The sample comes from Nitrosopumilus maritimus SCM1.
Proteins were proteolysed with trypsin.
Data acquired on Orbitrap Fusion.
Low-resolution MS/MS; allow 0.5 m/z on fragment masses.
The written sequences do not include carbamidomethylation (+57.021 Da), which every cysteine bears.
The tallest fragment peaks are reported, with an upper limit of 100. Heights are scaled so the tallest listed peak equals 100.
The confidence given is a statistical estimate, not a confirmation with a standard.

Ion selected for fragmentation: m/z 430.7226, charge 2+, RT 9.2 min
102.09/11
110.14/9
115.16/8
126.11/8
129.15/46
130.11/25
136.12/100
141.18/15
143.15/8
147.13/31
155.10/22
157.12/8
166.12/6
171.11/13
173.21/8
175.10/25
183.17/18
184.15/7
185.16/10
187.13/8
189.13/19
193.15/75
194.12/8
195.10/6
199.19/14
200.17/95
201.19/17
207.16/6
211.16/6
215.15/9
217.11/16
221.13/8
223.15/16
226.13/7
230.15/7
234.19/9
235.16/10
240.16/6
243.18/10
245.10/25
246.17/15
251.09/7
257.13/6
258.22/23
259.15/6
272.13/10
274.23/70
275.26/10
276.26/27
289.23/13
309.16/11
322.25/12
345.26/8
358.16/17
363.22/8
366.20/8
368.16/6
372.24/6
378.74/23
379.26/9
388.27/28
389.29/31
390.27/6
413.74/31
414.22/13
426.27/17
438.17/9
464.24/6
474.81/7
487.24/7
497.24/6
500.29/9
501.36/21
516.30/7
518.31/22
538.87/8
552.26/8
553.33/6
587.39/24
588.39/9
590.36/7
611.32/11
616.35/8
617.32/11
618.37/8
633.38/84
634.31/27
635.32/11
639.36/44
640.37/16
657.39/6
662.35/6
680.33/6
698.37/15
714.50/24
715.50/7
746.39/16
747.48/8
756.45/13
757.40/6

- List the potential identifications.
  NIDELEK 98%

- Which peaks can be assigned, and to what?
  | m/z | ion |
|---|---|
| 129.15 | y(1)-H2O |
| 147.13 | y(1) |
| 200.17 | a(2) |
| 211.16 | b(2)-NH3 |
| 258.22 | y(2)-H2O |
| 276.26 | y(2) |
| 372.24 | y(3)-NH3 |
| 389.29 | y(3) |
| 390.27 | y(3) 13C |
| 500.29 | y(4)-H2O |
| 518.31 | y(4) |
| 616.35 | y(5)-NH3 |
| 633.38 | y(5) |
| 634.31 | y(5) 13C |
| 746.39 | y(6) |
| 747.48 | y(6) 13C |

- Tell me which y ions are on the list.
  y1, y2, y3, y4, y5 and y6.

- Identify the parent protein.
  Glutamyl-tRNA(Gln) amidotransferase subunit D (gatD, A9A139), residues 79 to 85.

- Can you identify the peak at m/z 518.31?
  The ion observed at m/z 518.31 is y(4). It represents the last 4 residues (ELEK), charge 1+.

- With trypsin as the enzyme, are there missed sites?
  Missed sites: 0.